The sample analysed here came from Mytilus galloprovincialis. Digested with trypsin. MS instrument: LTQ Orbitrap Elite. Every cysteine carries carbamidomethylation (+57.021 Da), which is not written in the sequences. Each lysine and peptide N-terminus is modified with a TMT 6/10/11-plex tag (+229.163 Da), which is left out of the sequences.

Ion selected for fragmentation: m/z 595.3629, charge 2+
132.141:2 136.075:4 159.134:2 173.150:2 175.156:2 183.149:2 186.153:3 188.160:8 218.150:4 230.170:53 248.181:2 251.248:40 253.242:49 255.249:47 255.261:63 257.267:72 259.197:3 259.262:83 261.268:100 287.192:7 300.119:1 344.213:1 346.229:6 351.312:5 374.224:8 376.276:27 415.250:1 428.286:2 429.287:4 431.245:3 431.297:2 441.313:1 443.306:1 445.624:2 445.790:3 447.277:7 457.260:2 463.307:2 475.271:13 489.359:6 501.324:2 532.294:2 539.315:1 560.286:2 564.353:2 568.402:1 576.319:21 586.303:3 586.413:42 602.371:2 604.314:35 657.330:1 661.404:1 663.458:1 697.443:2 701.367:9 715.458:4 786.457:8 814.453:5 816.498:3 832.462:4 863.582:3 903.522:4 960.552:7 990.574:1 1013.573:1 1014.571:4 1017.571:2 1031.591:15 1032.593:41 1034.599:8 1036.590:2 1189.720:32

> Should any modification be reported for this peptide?
No, nothing to report.

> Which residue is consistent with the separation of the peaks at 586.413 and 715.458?
The observed gap, 129.045, agrees with the residue mass of glutamate (E), 129.043.

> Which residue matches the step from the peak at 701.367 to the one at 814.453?
With a residue mass of 113.084, leucine or isoleucine (L/I) matches the gap of 113.086.

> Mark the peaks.
230.170: cleaved tag
259.197: a1
287.192: b1
346.229: a2
374.224: b2
376.276: y1
447.277: a3
457.260: b3-H2O
475.271: b3
489.359: y2
568.402: y3-H2O
576.319: a4
586.303: b4-H2O
586.413: y3
604.314: b4
697.443: y4-H2O
701.367: b5
715.458: y4
786.457: a6
814.453: b6
816.498: y5
1189.720: p

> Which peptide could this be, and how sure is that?
GSTEPLK (0.99)

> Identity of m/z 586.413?
The peak at m/z 586.413 is the ion y3, which here means the last 3 residues (PLK), charge 1+.